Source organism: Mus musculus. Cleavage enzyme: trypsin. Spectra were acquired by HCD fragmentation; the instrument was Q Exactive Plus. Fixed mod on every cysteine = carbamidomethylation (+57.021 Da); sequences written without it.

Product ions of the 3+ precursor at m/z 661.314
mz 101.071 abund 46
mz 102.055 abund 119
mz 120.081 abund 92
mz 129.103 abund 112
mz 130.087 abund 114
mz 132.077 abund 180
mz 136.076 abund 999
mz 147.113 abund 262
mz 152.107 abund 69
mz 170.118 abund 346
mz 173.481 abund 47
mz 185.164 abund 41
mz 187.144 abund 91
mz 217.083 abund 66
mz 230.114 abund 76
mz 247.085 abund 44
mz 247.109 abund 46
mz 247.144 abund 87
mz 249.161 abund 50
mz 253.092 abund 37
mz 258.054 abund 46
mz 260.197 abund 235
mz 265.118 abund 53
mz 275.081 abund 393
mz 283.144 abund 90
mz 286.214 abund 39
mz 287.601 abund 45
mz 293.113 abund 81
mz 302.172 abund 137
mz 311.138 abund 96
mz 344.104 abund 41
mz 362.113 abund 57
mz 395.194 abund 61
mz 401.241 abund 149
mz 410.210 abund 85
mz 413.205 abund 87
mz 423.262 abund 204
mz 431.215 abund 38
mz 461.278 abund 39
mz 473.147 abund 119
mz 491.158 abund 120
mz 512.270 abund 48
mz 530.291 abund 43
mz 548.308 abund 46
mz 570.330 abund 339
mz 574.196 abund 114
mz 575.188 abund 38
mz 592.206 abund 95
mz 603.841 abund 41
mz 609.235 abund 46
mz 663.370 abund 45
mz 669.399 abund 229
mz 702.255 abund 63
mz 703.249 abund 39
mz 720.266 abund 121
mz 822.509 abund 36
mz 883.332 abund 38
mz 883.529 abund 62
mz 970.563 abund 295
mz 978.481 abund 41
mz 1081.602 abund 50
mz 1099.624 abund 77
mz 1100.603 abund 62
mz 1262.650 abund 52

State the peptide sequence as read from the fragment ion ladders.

Charge 3+ and m/z 661.314 put the neutral mass of the precursor at 1980.920 Da.

y series read C-terminus first; origin at water plus a proton (19.018):
y1 147.113: +128.095 = K
y2 260.197: +113.084 = L/I
y3 423.262: +163.065 = Y
y4 570.330: +147.068 = F
y5 669.399: +99.069 = V
y 883.529: +214.130 = a gap (could be L/I + T, in either order)
y 970.563: +87.034 = S
From the final y ion to the full peptide (MH+): 1011.36 = a gap that this step does not resolve

b series, N-terminal end first, starting from the mass of a proton (1.007):
b2 275.081: +274.074 = a gap (could be C(+57.02) + N, in either order)
b3 362.113: +87.032 = S
b4 491.158: +129.045 = E
b5 592.206: +101.048 = T
b6 720.266: +128.060 = Q
b7 883.332: +163.066 = Y

Between the cleavages of b 883.332 and y 970.563, by the precursor mass: 129.04 = E

Together the steps give [274.074 Da]SETQYES[214.130 Da]VFYLK, with each open stretch written as its mass. Read L as L or I.

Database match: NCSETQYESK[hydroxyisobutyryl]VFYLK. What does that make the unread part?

NC[Carbamidomethyl] weighs 274.074, for the gap of 274.074.
K[hydroxyisobutyryl] weighs 214.132, for the gap of 214.130.
Its calculated mass is 1980.914 Da, and the precursor gives 1980.920.

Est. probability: 0.90
Fragment ions: [(147.113, "y1 +K"), (260.197, "y2 +L"), (423.262, "y3 +Y"), (570.330, "y4 +F"), (669.399, "y5 +V"), (883.529, "y6 +K[hydroxyisobutyryl]"), (970.563, "y7 +S"), (275.081, "b2 +NC"), (362.113, "b3 +S"), (491.158, "b4 +E"), (592.206, "b5 +T"), (720.266, "b6 +Q"), (883.332, "b7 +Y"), (129.103, "y1-H2O"), (130.087, "y1-NH3"), (1081.602, "y8-H2O"), (258.054, "b2-NH3"), (344.104, "b3-H2O"), (473.147, "b4-H2O"), (574.196, "b5-H2O"), (702.255, "b6-H2O"), (247.085, "a2"), (217.083, "internal SE"), (230.114, "internal TQ"), (247.144, "internal VF"), (265.118, "internal YE-CO"), (283.144, "internal FY-CO"), (293.113, "internal YE"), (302.172, "internal SK[hydroxyisobutyryl]"), (311.138, "internal FY"), (401.241, "internal SK[hydroxyisobutyryl]V"), (410.210, "internal VFY"), (413.205, "internal ESK[hydroxyisobutyryl]-H2O"), (431.215, "internal ESK[hydroxyisobutyryl]"), (461.278, "internal K[hydroxyisobutyryl]VF"), (548.308, "internal SK[hydroxyisobutyryl]VF"), (101.071, "Q immonium"), (102.055, "E immonium"), (120.081, "F immonium"), (136.076, "Y immonium")]